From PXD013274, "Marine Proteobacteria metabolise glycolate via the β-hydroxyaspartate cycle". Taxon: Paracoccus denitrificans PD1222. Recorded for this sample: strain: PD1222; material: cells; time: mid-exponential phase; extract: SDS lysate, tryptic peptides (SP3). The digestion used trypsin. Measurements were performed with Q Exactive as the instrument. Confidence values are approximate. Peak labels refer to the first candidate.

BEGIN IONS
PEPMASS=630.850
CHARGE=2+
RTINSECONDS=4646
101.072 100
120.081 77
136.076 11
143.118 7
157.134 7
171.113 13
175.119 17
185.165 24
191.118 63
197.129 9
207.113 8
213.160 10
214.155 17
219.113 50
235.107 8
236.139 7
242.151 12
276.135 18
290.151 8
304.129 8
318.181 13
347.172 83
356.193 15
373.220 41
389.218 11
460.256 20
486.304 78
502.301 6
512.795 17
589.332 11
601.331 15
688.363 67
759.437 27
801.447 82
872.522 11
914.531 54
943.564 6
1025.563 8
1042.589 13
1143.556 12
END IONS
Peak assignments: 175.119 (y1) | 373.220 (y3) | 486.304 (y4) | 601.331 (y5) | 688.363 (y6) | 801.447 (y7) | 914.531 (y8) | 1042.589 (y9) | 219.113 (b2) | 347.172 (b3) | 460.256 (b4) | 356.193 (y3-17) | 1025.563 (y9-17) | 512.795 (y9-18^2) | 191.118 (a2) | 214.155 (int. QI-28) | 242.151 (int. QI) | 276.135 (int. FQ) | 389.218 (int. FQI) | 502.301 (int. FQII) | 101.072 (Q immonium) | 120.081 (F immonium)
Candidates:
1. AFQIISDIPTR [99%]
Modified residues: none | Molecular formula: C57H93N15O17 | Theoretical neutral mass: 1259.6874 Da | Share of listed intensity explained: 81% | Cleavages seen: 8 of 10 | Protein's organism: Paracoccus denitrificans | Stretches of unproven order: A1-F2, P9-T10